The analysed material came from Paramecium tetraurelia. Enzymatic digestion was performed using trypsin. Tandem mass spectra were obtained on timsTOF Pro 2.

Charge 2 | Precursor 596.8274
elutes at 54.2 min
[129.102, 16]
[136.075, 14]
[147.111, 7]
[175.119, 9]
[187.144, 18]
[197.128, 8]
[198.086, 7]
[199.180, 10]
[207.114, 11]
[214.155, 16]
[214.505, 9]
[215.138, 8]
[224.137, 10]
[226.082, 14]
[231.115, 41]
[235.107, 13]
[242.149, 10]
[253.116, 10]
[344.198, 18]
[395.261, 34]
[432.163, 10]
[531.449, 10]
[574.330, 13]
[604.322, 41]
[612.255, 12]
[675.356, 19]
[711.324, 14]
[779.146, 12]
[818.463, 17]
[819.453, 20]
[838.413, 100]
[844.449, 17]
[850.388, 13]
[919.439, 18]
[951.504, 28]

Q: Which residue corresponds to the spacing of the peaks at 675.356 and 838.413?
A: The peaks are 163.057 apart, matching tyrosine (Y) with residue mass 163.063.

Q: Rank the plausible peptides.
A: QLIYAGFAGPR
Chance of being right: 0.99

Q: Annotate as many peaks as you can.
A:
* 136.08 = imm. Y
* 175.12 = y1
* 214.16 = a2
* 224.14 = b2-H2O
* 242.15 = b2
* 604.32 = y6
* 675.36 = y7
* 838.41 = y8
* 951.50 = y9

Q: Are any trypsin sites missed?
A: The peptide contains none.

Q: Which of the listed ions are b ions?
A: b2.